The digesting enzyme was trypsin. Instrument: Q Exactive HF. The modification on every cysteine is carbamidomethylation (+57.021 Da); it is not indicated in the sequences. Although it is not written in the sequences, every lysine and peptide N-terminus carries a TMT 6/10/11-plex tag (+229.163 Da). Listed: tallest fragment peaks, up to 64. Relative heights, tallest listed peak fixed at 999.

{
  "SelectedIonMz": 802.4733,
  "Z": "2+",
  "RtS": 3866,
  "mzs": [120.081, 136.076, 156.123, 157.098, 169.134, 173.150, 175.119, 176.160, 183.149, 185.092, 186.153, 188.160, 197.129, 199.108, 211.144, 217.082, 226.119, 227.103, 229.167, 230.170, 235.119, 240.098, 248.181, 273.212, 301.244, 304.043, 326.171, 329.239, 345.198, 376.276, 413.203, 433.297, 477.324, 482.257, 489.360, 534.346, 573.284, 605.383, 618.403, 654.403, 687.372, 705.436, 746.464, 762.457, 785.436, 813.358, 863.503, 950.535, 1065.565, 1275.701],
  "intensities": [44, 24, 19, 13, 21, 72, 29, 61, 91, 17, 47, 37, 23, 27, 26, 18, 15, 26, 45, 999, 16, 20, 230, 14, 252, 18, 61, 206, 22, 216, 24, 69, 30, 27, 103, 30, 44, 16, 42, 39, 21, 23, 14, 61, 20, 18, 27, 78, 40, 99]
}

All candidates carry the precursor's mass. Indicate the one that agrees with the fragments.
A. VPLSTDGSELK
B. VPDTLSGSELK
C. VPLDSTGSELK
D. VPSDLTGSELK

C, VPLDSTGSELK. Matched fragment ions of the b and y series: 8 for A, 7 for B, 11 for C and 8 for D.

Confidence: 0.90
Assigned peaks: 376.28: y1+, 489.36: y2+, 618.40: y3+, 705.44: y4+, 762.46: y5+, 863.50: y6+, 950.54: y7+, 1065.57: y8+, 1275.70: y10+, 329.24: b1+, 654.40: b4+, 301.24: a1+, 326.17: internal PLD, 413.20: internal PLDS, 230.17: intact tag